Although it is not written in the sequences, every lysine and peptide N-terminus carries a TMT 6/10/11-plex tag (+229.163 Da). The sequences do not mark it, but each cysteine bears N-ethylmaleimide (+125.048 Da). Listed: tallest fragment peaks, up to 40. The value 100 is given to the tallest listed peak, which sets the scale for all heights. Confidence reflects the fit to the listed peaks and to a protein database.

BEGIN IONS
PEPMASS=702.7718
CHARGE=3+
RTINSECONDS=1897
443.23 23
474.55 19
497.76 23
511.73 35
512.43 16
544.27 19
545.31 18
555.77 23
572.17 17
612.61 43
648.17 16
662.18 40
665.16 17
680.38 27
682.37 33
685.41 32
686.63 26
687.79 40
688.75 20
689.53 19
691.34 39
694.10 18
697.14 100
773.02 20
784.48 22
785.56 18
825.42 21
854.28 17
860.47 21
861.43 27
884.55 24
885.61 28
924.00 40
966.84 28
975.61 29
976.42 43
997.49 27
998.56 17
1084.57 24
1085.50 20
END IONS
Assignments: b4++ at 443.23; b5++ at 511.73; b7++ at 612.61; b8++ at 662.18; y6+ at 685.41; precursor-H2O+++ at 697.14; y7+ at 784.48; b4+ at 885.61; b14++ at 966.84; y9+ at 997.49; y9+ isotope at 998.56; y10+ at 1084.57; y10+ isotope at 1085.50
Best hit: KAVQHSNVVINLIGR
Confidence: confident
Other possibilities: -
Mods: only the fixed ones | Theoretical neutral mass: 2105.2839 Da | Mass error: +4.6 ppm | Explained intensity: 40% | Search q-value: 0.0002 | Protein: NADH dehydrogenase [ubiquinone] 1 alpha subcomplex subunit 9, mitochondrial (Ndufa9, Q9DC69) | Precursor neutral mass: 2105.294 Da

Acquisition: The sample derives from Mus musculus. Digestion was done with trypsin. Acquired on LTQ Orbitrap Velos with CID. Fragments were measured at unit resolution, so match them within 0.5 m/z.